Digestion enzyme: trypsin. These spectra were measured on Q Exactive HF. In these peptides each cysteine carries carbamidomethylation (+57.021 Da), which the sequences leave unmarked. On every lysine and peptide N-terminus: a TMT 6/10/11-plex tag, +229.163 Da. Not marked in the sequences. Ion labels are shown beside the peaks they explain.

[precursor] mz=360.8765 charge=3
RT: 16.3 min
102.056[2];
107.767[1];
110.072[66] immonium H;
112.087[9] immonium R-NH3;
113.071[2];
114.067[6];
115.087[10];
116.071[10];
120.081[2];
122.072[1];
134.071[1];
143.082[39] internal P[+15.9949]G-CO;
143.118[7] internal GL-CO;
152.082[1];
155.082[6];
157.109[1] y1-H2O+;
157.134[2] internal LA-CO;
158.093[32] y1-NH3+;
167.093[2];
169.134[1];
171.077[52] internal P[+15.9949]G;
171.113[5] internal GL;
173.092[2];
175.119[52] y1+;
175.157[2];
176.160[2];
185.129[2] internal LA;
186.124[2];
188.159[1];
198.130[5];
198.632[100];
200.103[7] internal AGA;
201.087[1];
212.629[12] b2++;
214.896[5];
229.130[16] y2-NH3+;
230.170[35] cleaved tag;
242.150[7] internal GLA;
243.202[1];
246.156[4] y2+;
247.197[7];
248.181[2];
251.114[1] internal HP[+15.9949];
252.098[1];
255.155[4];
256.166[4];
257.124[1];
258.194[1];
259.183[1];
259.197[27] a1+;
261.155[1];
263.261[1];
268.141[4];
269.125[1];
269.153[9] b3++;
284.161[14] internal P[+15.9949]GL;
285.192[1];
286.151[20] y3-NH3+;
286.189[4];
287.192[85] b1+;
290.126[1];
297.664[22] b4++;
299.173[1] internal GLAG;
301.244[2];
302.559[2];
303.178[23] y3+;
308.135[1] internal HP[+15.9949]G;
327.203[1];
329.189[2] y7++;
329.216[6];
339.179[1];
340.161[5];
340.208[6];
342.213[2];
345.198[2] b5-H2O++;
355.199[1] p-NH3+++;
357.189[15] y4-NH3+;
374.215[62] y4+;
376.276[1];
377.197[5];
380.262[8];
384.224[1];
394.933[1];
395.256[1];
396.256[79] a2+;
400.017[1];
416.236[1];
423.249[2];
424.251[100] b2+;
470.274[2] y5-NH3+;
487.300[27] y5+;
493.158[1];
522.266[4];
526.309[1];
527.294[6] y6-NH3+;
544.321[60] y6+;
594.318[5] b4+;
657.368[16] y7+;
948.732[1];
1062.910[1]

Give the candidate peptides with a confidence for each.
GHP[+15.9949]GLAGAR, 0.90

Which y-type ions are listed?
y1, y2, y3, y4, y5, y6 and y7.